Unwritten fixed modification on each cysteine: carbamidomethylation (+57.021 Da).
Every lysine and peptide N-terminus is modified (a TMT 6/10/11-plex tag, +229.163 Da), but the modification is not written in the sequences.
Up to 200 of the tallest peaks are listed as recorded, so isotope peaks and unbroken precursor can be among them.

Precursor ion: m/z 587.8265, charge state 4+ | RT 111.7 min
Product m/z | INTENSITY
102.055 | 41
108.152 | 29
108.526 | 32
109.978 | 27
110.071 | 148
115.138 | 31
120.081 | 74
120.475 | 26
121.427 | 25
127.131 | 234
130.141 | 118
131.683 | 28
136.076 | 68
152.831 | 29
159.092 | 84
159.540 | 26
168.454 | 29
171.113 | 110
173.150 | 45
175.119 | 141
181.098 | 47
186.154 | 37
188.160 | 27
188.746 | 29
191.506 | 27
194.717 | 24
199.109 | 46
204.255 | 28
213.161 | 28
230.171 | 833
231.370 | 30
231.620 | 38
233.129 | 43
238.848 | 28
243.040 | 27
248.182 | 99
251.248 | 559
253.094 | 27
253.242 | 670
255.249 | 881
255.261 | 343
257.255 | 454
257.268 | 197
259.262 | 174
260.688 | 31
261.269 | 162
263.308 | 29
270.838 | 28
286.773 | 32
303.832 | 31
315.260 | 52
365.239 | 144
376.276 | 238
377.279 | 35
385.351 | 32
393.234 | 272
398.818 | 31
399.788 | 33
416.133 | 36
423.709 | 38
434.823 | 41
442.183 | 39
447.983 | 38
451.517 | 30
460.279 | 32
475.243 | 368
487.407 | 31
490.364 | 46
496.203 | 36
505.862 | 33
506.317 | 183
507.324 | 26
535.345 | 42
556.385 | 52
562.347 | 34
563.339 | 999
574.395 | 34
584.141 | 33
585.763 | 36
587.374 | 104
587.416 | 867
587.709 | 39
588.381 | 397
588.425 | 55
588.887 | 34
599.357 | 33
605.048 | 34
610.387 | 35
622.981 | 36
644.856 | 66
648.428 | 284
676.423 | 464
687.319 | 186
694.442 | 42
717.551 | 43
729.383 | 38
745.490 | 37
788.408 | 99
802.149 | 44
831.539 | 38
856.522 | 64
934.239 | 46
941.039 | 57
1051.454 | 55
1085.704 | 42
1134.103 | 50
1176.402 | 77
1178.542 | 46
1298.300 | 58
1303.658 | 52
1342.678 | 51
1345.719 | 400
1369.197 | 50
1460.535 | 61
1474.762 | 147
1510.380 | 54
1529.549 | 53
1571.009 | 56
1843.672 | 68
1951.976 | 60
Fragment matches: y1 at 175.119, y3 at 475.243, y5 at 687.319, y8²⁺ at 644.856, y9 at 1345.719, y10 at 1474.762, y11²⁺ at 788.408, b1 at 393.234, b2 at 506.317, b3 at 563.339, b4 at 676.423, a1 at 365.239, a3 at 535.345, a4 at 648.428, imm. E at 102.055, imm. H at 110.071, imm. F at 120.081, imm. Y at 136.076, whole tag at 230.171, tag reporter at 127.131, tag reporter at 130.141, b2 isotope at 507.324
Proposed sequence: YLGLPTEGPFKPDHYR
Estimated confidence: very high
Elemental formula: C105[13C]8H168N24[15N]2O28
Calculated mass: 2347.2730 Da
Error: +1.6 ppm
Matched intensity: 38%
Bond coverage: 11 of 15
Neutral mass: 2347.277 Da

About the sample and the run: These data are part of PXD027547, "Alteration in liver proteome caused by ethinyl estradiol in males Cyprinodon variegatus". The sample originates from Cyprinodon variegatus. Recorded for this sample: run type: fraction series; material: liver; sex: male; TMT mix: 5 ethinyl estradiol 100 ng/L pools and 5 solvent control (DMSO) pools; time: 7 days exposure. Digestion enzyme: trypsin. Which instrument? LTQ Orbitrap Elite.